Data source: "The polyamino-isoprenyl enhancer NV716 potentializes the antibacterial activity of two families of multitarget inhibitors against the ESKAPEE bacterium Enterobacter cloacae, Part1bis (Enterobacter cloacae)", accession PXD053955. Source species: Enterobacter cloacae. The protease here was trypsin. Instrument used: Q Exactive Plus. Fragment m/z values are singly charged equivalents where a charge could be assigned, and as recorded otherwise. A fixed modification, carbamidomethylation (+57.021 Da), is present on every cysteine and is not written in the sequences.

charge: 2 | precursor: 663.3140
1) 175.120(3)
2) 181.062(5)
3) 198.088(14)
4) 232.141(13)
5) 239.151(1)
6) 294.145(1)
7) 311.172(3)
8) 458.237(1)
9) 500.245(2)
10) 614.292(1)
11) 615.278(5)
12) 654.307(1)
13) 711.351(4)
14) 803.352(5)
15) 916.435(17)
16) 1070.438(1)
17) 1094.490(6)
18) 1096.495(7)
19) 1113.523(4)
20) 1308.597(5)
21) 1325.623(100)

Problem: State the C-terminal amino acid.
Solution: R (arginine).

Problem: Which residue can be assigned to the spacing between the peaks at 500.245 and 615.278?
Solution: gap=115.033; residue=aspartate (D); residue mass=115.027

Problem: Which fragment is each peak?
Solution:
ion	m/z
y1	175.120
y2	232.141
b2-17	239.151
b4	500.245
b5	615.278
precursor-18^2	654.307
y6	711.351
y9	1070.438
b9	1094.490
precursor	1325.623

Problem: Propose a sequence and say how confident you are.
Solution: VRDEDVQHDGR
Confidence in the match: high